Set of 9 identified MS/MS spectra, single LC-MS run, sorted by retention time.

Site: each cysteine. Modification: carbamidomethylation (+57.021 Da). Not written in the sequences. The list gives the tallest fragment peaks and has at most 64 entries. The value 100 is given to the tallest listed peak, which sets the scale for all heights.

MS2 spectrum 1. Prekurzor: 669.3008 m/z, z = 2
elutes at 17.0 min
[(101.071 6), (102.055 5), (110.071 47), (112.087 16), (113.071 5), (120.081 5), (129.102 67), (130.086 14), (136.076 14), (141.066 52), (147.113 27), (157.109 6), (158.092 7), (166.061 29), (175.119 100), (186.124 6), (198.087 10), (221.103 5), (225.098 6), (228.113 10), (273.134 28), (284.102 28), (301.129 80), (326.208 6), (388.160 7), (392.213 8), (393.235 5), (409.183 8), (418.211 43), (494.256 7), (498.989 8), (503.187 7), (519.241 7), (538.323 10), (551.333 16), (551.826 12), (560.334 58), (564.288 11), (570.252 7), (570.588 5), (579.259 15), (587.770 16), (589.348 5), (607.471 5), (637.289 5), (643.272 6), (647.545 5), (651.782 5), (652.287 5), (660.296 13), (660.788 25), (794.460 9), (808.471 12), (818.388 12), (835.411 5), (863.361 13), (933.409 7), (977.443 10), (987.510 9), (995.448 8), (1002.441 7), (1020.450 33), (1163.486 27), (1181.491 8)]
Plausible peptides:
* YHSDFNRQDR 99%
Chemical formula: C56H80N20O19; Precursor error: -2.8 ppm; Bonds covered: 5 of 9; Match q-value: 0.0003; Organism: Homo sapiens; Residues the ladder does not order: F5-D9
Explained peaks:
175.119,y1
301.129,b2
110.071,H immonium
1020.450,y8-17
273.134,a2
1163.486,b9
660.788,p-17^2
587.770,y9^2
112.087,R-17 immonium
579.259,y9-17^2
136.076,Y immonium
660.296,p-18^2
818.388,y6-17
503.187,b4
158.092,y1-17
519.241,y8^2
388.160,b3
933.409,y7-17
225.098,internal-HS
101.071,Q immonium
157.109,y1-18
120.081,F immonium
835.411,y6

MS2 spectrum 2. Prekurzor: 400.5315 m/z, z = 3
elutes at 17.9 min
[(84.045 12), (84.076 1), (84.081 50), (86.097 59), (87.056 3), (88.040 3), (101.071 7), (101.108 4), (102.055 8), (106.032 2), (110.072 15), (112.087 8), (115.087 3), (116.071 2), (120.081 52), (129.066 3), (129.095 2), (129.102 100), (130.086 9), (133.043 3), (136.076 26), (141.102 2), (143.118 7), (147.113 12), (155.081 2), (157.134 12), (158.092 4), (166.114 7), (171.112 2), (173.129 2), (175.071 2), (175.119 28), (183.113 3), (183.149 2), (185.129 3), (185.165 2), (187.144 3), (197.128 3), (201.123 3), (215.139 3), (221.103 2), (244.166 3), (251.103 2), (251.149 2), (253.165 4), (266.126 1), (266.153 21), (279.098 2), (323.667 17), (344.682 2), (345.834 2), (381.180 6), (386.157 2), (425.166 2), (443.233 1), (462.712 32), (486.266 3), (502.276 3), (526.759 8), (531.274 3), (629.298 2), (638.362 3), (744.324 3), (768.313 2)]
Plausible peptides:
* FKYDDAERR 99%
Chemical formula: C52H78N16O17; Precursor error: -0.3 ppm; Bonds covered: 7 of 8; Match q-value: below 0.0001; Organism: Homo sapiens; Residues the ladder does not order: A6-E7
Explained peaks:
120.081,F immonium
84.081,K-17 immonium
462.712,y7^2
175.119,y1
136.076,Y immonium
266.153,y4^2
323.667,y5^2
84.045,E-18 immonium
526.759,y8^2
112.087,R-17 immonium
102.055,E immonium
166.114,y2^2
381.180,y6^2
158.092,y1-17
101.108,K immonium
88.040,D immonium
744.324,y6-17
629.298,y5-17
443.233,y3-17

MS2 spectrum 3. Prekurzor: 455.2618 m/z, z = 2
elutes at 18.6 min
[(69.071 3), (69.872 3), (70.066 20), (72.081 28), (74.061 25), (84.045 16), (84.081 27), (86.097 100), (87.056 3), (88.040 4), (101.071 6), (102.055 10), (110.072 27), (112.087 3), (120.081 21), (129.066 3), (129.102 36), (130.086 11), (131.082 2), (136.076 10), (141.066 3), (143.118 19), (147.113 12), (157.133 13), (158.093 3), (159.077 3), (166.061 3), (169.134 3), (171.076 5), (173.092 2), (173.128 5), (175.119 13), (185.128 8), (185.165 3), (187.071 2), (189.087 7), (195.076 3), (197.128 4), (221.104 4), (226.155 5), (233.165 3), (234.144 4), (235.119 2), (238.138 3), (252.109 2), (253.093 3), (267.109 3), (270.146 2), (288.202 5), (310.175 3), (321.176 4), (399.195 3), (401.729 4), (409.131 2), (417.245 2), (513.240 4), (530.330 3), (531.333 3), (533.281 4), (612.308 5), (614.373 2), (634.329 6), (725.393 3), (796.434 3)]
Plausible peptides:
* IAIVNHDK 99%
Chemical formula: C40H68N12O12; Precursor error: +1.2 ppm; Bonds covered: 6 of 7; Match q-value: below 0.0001; Organism: Homo sapiens; Residues the ladder does not order: H6-D7
Explained peaks:
86.097,L/I immonium
129.102,y1-18
72.081,V immonium
84.081,K-17 immonium
110.072,H immonium
157.133,a2
147.113,y1
130.086,y1-17
185.128,b2
612.308,y5
513.240,y4
88.040,D immonium
796.434,y7
87.056,N immonium
399.195,y3
725.393,y6

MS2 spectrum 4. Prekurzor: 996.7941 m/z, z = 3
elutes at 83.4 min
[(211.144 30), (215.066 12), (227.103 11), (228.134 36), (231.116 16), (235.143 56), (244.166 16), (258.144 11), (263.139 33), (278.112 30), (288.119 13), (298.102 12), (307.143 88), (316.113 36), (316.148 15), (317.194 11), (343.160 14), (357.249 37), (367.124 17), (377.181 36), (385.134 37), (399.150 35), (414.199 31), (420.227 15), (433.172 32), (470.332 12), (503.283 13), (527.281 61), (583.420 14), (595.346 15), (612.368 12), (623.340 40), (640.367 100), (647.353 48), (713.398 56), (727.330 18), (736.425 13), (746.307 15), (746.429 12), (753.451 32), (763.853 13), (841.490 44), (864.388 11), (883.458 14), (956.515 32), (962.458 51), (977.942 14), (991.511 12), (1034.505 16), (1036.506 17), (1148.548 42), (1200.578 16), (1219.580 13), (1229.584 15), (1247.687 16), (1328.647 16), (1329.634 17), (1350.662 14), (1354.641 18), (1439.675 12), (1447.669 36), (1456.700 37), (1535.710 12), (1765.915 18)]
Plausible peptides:
* [Acetyl]-GDTSEDASIHRLEGTDLDCQVGGLICK 90%
Chemical formula: C121H198N36O48S2; Precursor error: +0.1 ppm; Bonds covered: 8 of 26; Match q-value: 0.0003; Organism: Homo sapiens; Residues the ladder does not order: G1-D2, S4-E13, G14-D18, C19-Q20, G22-L24, C26-K27
Explained peaks:
307.143,y2
647.353,y6
385.134,b4-18
228.134,internal-GGL
316.113,b3
727.330,b13^2
1034.505,y9
420.227,y3
977.942,b18^2
288.119,a3
298.102,b3-18
746.429,y7
1535.710,y14
215.066,b2

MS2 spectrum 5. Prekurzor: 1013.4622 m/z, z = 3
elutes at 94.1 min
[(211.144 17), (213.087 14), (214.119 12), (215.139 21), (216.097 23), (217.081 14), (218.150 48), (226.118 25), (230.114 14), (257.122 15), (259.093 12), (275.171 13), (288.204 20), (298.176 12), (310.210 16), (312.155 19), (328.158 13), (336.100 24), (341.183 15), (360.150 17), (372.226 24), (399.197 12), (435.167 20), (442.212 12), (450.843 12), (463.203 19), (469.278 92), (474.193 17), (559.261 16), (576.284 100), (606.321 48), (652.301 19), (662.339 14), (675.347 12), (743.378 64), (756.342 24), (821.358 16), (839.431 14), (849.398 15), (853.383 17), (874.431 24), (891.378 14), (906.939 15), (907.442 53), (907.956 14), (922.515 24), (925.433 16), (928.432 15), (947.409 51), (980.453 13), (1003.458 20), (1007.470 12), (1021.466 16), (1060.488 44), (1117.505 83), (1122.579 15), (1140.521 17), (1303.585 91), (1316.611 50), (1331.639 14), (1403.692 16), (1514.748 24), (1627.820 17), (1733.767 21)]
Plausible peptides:
* MYAVLPCGGIGVDSDTVWNEMHSSSAVR 90%
Chemical formula: C129H200N36O43S3; Precursor error: -2.8 ppm; Bonds covered: 8 of 27; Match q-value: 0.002; Organism: Homo sapiens; Residues the ladder does not order: M1-P6, C7-D13, S14-V17, S23-R28
Explained peaks:
1303.585,y11
1117.505,y10
743.378,y7
606.321,y6
874.431,y8
1003.458,y9
652.301,y11^2
853.383,y15^2
310.210,internal-VLP
559.261,y10^2
675.347,b6
1007.470,p-18^3

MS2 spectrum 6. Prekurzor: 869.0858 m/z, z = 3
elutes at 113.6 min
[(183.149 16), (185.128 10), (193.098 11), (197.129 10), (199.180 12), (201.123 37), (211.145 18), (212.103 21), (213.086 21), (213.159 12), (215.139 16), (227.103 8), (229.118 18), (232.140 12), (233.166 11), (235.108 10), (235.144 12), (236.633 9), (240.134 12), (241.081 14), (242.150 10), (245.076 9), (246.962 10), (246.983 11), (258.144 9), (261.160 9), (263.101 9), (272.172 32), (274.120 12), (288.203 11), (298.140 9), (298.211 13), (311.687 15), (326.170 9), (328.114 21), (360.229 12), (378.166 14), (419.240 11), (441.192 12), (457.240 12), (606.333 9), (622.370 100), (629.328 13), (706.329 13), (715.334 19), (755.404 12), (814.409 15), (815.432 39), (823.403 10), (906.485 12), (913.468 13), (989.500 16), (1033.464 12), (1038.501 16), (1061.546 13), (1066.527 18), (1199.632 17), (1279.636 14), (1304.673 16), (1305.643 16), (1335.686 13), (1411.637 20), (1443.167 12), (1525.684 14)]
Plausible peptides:
* GRSDADLVVFLSCFSQFTEQGNK 90%
Chemical formula: C113H173N31O38S; Precursor error: +3.0 ppm; Bonds covered: 6 of 22; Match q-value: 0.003; Organism: Homo sapiens; Residues the ladder does not order: G1-L7, F10-F14, S15-Q16, F17-G21, N22-K23
Explained peaks:
715.334,b7
1038.501,y9
814.409,b8
913.468,b9
457.240,b9^2
823.403,y7
235.108,b5-18^2
261.160,y2

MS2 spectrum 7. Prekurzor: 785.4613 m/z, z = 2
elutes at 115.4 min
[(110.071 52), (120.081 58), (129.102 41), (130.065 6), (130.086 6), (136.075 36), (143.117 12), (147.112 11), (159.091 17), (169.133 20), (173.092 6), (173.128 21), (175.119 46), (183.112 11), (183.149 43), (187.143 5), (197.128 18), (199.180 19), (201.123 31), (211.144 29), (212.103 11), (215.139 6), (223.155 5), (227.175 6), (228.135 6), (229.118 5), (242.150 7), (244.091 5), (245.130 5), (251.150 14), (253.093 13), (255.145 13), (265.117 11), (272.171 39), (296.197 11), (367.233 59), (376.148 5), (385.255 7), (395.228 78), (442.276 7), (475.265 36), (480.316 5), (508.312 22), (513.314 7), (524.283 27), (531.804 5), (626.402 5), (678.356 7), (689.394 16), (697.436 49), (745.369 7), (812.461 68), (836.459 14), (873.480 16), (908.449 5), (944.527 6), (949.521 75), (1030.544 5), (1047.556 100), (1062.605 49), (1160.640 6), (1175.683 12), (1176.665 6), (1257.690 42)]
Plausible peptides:
* [Gln->pyro-Glu]-QLGLLLHDAIQIPR 99%
Chemical formula: C72H120N20O19; Precursor error: +2.7 ppm; Bonds covered: 10 of 13; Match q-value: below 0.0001; Organism: Homo sapiens; Residues the ladder does not order: Q1-L4
Explained peaks:
395.228,b4
949.521,y8
812.461,y7
367.233,a4
110.071,H immonium
697.436,y6
1062.605,y9
175.119,y1
183.149,internal-IP-28
272.171,y2
475.265,y8^2
211.144,internal-IP
508.312,b5
199.180,internal-LL-28
197.128,a2
873.480,b8
689.394,b13-18^2
251.150,internal-LH
253.093,internal-HD
255.145,y2-17
1175.683,y10
265.117,b3-17
513.314,y4
242.150,internal-IQ
385.255,y3
227.175,internal-LL
944.527,b9
626.402,y5
223.155,internal-LH-28
531.804,y9^2
480.316,a5

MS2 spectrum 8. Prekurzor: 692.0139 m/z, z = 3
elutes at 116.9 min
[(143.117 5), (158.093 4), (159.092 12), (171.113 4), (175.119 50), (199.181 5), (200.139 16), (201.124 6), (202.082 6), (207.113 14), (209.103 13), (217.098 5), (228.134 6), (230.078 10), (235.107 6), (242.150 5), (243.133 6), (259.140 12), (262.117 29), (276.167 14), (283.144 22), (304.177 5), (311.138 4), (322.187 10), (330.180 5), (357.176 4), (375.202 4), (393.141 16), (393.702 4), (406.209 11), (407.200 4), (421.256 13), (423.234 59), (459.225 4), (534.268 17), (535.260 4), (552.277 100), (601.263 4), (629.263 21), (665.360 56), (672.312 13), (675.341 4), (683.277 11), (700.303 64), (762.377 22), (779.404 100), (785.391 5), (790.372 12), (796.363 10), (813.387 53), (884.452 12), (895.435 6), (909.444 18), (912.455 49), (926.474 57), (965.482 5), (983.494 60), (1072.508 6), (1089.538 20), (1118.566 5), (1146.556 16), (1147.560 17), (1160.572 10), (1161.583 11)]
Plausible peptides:
* NDYVHALVTYFNIEFTK 90%
Chemical formula: C98H140N22O28; Precursor error: -0.4 ppm; Bonds covered: 6 of 16; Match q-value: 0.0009; Organism: Homo sapiens; Residues the ladder does not order: N1-D2, V4-H5, T9-K17
Explained peaks:
700.303,b6
813.387,b7
912.455,b8
629.263,b5
393.141,b3
672.312,a6
421.256,internal-VHAL
683.277,b6-17
796.363,b7-17
322.187,internal-HAL
230.078,b2
202.082,a2
895.435,b8-17
785.391,a7
375.202,internal-FNI
357.176,internal-NIE
407.200,b7^2

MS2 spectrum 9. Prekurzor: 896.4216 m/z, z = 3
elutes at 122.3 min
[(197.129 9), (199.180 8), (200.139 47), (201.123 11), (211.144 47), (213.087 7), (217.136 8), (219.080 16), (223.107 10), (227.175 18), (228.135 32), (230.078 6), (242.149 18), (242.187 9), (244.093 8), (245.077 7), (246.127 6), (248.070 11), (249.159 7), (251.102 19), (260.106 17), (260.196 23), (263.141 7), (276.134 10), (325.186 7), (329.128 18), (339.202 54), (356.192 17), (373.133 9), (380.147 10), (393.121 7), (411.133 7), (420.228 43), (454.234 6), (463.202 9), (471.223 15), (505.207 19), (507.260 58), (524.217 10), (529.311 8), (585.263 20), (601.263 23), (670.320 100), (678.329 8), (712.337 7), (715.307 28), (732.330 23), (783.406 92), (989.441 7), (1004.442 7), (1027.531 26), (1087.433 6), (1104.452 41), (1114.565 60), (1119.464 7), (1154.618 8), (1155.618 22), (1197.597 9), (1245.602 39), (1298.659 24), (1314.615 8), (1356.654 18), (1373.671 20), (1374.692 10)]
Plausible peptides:
* NLQDNFQEDPIQMSMIIYSCLK 99%
Chemical formula: C116H183N29O38S3; Precursor error: -0.4 ppm; Bonds covered: 16 of 21; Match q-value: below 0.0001; Organism: Homo sapiens; Residues the ladder does not order: N1-L2, Q7-E8, P10-I11, M15-I16, L21-K22
Explained peaks:
670.320,y5
783.406,y6
1114.565,y9
507.260,y4
339.202,internal-PIQ
200.139,a2
211.144,internal-PI
420.228,y3
1104.452,b9
1245.602,y10
228.135,b2
715.307,b6-17
1027.531,y8
260.196,y2
732.330,b6
1373.671,y11
585.263,b5
505.207,internal-QDNF
251.102,internal-YS
242.149,internal-LQ
227.175,internal-II
1356.654,y11-17
356.192,b3
260.106,internal-QM
219.080,internal-MS
471.223,b4
248.070,internal-SC
524.217,internal-IYSC
223.107,internal-YS-28
276.134,internal-FQ
242.187,y2-18
373.133,internal-QED
463.202,internal-MSMI
199.180,internal-II-28
678.329,y11-18^2
244.093,internal-QD
989.441,b8
411.133,internal-YSC
245.077,internal-ED
393.121,internal-YSC-18
213.087,internal-DP
1087.433,b9-17
230.078,internal-DN

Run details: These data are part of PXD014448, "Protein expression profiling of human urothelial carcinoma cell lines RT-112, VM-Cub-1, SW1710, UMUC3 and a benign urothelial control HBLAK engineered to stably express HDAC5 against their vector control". The sample under study is from Homo sapiens. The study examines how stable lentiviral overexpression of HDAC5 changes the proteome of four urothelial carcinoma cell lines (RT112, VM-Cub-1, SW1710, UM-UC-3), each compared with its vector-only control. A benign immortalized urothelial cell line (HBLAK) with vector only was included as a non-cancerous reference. Cells lysed in urea/thiourea/CHAPS buffer, proteins stacked in acrylamide gel, in-gel trypsin digestion; label-free LC-MS on Ultimate 3000 RSLC with 2 h gradient and Q Exactive Plus, data-dependent top10; MaxQuant LFQ. Conditions of this sample: strain: SW1710; material: cultured cells; genotype: HDAC5 overexpression (lentiviral); health: urothelial carcinoma; medium: DMEM GlutaMAX with 10% fetal calf serum. The digesting enzyme was trypsin. Peptides were fragmented with HCD.